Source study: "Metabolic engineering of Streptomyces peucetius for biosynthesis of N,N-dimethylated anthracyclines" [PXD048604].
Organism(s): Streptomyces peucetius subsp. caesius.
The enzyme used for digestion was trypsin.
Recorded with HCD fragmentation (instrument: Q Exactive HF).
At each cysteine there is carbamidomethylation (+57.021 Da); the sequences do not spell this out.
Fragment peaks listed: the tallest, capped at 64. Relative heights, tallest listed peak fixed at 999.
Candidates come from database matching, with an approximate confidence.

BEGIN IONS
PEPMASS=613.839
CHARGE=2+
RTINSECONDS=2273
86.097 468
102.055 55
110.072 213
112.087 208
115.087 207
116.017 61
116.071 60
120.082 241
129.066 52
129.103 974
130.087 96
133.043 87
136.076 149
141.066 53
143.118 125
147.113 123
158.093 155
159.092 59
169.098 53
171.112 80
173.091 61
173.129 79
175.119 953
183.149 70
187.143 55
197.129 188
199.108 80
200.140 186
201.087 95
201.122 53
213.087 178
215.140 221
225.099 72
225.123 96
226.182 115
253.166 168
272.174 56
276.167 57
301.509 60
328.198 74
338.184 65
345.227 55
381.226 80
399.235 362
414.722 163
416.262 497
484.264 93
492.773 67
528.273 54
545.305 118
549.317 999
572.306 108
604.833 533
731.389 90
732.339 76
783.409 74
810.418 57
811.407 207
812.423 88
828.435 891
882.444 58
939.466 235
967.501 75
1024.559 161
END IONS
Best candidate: ELRPWEAGIR - high, 99%
PTMs: none
Chemical formula: C55H87N17O15
Calculated mass: 1225.6568 Da
Bond coverage: 9 of 9
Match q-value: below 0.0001
Neutral mass: 1225.663 Da
Annotation:
549.32,y9++
175.12,y1
828.44,y7
604.83,parent-H2O++
416.26,y4
86.10,imm. L/I
399.24,b3
939.47,b8
215.14,a2
112.09,imm. R-NH3
811.41,b6
414.72,y7++
158.09,y1-NH3
143.12,int. GI-CO
545.31,y5
225.12,b2-H2O
201.09,int. EA
484.26,y8-NH3++
731.39,y6
381.23,b3-H2O
171.11,int. GI
967.50,y8-NH3
328.20,y3-NH3
492.77,y8++
173.09,int. EA-CO
159.09,imm. W
882.44,b7
810.42,y7-H2O
102.06,a1
345.23,y3
528.27,y5-NH3
129.07,int. AG